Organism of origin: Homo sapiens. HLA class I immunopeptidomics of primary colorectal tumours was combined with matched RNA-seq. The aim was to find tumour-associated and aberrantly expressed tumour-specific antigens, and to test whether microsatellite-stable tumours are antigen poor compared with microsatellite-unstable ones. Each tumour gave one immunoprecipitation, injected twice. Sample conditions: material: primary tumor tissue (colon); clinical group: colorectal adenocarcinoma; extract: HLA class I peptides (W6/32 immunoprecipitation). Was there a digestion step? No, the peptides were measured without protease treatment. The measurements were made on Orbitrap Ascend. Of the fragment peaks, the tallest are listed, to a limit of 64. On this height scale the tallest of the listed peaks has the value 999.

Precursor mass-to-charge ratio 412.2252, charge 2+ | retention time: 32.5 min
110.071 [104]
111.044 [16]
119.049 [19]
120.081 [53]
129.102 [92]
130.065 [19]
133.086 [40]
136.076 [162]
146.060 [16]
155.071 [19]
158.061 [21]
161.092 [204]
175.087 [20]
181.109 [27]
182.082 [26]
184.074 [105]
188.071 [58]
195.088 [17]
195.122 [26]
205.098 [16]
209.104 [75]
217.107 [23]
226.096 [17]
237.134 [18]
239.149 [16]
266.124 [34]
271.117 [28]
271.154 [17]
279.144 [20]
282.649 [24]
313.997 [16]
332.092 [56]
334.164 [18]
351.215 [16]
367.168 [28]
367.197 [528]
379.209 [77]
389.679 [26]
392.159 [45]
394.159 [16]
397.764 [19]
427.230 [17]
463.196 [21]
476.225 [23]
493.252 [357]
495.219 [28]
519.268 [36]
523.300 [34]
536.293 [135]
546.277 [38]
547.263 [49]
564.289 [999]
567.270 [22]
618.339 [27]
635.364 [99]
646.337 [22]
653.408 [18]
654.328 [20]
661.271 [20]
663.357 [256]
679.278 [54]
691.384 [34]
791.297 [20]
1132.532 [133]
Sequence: HAGLNAVAA, 99%
PTMs: none | Chemical formula: C35H58N12O11 | Bonds covered: 6 of 8 | Source protein: Plasma membrane ascorbate-dependent reductase CYBRD1 (CYBRD1, Q53TN4)
Marked peaks:
mz,ion
110.071,imm. H
161.092,y2+
181.109,a2+
209.104,b2+
266.124,b3+
282.649,b6++
351.215,a4+
379.209,b4+
476.225,b5-NH3+
493.252,b5+
536.293,a6+
546.277,b6-H2O+
547.263,b6-NH3+
564.289,b6+
635.364,a7+
646.337,b7-NH3+
663.357,b7+